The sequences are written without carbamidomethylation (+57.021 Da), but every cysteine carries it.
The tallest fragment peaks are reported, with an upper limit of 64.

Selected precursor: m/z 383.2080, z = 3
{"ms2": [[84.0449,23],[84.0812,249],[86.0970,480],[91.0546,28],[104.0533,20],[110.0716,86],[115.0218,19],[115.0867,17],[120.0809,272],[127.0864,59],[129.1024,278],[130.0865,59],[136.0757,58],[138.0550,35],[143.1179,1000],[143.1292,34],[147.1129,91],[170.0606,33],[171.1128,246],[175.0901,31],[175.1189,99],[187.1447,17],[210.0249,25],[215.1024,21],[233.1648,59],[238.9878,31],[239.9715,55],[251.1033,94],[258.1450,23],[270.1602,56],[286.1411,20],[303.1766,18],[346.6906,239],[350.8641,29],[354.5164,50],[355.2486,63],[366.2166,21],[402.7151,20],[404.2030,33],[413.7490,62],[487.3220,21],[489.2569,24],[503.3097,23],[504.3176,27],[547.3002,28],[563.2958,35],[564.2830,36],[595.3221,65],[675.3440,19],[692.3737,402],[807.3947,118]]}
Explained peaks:
84.04  imm E-H2O
84.08  imm K-NH3
86.10  imm L/I
129.10  y_1-H2O
130.09  y_1-NH3
136.08  imm Y
143.12  a_2
147.11  y_1
171.11  b_2
215.10  VD internal
258.15  y_2-H2O
286.14  AVD internal
346.69  y_5++
404.20  y_6++
489.26  y_8++
595.32  y_4
675.34  y_5-NH3
692.37  y_5
807.39  y_6
Hits:
#1 GIAVDPYREK: 0.99
Chemical formula: C51H82N14O16
Calculated monoisotopic mass: 1146.6033 Da
Precursor mass error: -1.0 ppm
Bonds covered: 5 of 9
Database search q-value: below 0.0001
Species: Drosophila melanogaster
Measured neutral mass: 1146.602 Da
Order taken from the database: G1-I2, A3-V4, Y7-E9

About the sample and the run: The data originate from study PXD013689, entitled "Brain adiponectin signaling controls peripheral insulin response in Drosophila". In terms of species, the sample is from Drosophila melanogaster. Conditions of this sample: material: whole larvae lysate; extract: anti-Myc immunoprecipitation. Proteins were cut into peptides with trypsin. The instrument was Q Exactive.